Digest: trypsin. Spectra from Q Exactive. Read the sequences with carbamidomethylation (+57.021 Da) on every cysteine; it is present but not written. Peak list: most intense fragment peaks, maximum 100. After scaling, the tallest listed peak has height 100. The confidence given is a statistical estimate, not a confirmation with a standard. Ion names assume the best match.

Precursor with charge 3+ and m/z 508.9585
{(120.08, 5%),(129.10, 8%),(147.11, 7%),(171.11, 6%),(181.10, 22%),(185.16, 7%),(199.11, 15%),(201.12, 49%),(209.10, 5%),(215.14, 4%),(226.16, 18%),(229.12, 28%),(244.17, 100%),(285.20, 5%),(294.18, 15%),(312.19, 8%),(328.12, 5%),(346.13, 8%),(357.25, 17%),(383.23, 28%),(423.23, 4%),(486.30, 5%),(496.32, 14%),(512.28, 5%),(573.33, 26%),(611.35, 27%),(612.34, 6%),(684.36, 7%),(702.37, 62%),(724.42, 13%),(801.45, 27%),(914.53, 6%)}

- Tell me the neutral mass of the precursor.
  (m/z − 1.00728) × 3 = 1523.854 Da.

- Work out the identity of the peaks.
  147.11 y1 +K | 244.17 y2 +P | 357.25 y3 +L | 486.30 y4 +E | 573.33 y5 +S | 702.37 y6 +E | 801.45 y7 +V | 914.53 y8 +L | 229.12 b2 +VE | 611.35 b6 | 724.42 b7 +L | 129.10 y1-H2O | 226.16 y2-H2O | 684.36 y6-H2O | 201.12 a2 | 171.11 int(PT-CO) | 181.10 int(PT-H2O) | 199.11 int(PT) | 215.14 int(TL) | 294.18 int(PTL-H2O) | 312.19 int(PTL) | 328.12 int(ESE-H2O) | 346.13 int(ESE) | 496.32 int(PTLAL)

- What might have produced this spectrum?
  VEPTLALVESELPK - 0.99

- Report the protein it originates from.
  Molybdenum cofactor sulfurase family protein (T19K24.17, O48588), residues 53 to 66 (not unique: other genes encoding it, 2).

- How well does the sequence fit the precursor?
  Calculation gives m/z 508.9555, hence an error of +5.9 ppm.

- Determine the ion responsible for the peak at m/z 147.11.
  Peak m/z 147.11 -> y1: the last residue (K), charge 1+.

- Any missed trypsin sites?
  No missed sites.